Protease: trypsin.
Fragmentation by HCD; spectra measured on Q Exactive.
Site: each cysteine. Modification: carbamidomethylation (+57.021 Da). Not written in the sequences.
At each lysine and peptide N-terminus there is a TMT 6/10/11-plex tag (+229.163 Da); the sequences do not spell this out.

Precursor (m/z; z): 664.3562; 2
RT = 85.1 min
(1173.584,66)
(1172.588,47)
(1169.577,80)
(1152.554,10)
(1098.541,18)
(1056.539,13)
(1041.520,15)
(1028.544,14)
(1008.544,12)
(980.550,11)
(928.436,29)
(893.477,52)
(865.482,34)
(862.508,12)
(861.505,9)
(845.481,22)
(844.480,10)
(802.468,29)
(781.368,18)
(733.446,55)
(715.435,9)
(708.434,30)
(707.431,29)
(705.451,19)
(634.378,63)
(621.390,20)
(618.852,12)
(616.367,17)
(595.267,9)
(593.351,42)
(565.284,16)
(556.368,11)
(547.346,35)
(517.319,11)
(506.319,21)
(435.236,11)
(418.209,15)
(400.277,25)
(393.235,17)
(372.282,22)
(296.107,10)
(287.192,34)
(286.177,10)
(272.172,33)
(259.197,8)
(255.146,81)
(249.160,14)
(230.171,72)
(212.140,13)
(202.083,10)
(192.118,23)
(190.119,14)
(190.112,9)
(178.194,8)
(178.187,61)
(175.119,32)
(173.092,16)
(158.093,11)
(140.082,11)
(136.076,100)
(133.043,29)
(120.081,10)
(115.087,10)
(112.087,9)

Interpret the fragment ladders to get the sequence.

Charge 2+ and m/z 664.3562 put the neutral mass of the precursor at 1326.698 Da.

Start at 19.018 (water plus a proton) and follow the y series from the C-terminus:
y1 175.119: +156.101 = R
y2 272.172: +97.053 = P
y3 435.236: +163.064 = Y
y4 595.267: +160.031 = C(+57.02)
y6 781.368: +186.101 = a gap that may be S + V (this step gives no order)
y7 928.436: +147.068 = F
y8 1041.520: +113.084 = L/I
What remains between the final y ion and the whole peptide (MH+)? 286.19 = G with the terminal +229.16

We read the b series from the N-terminus, starting from a proton (1.007):
b1 287.192: +286.185 = G with the terminal +229.16
b2 400.277: +113.085 = L/I
b3 547.346: +147.069 = F
b4 634.378: +87.032 = S
b5 733.446: +99.068 = V
b6 893.477: +160.031 = C(+57.02)
b7 1056.539: +163.062 = Y
From the last b ion to the whole peptide (MH+ - H2O): 253.16 = a gap that may be P + R (this step gives no order)

The match is the peptide GLFSVCYPR. Its calculated mass is 1326.696 Da. Caveat: nothing in these steps tells L from I.

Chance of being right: 99%
Peak assignments:
m/z 136.076: imm Y
m/z 255.146: y2-NH3
m/z 230.171: intact tag
m/z 634.378: b4
m/z 733.446: b5
m/z 893.477: b6
m/z 547.346: b3
m/z 865.482: a6
m/z 287.192: b1
m/z 272.172: y2
m/z 175.119: y1
m/z 928.436: y7
m/z 133.043: imm C(cam)
m/z 400.277: b2
m/z 372.282: a2
m/z 705.451: a5
m/z 781.368: y6
m/z 616.367: b4-H2O
m/z 418.209: y3-NH3
m/z 1041.520: y8
m/z 1028.544: a7
m/z 1056.539: b7
m/z 435.236: y3
m/z 158.093: y1-NH3
m/z 120.081: imm F
m/z 595.267: y4
m/z 715.435: b5-H2O
m/z 112.087: imm R-NH3
m/z 259.197: a1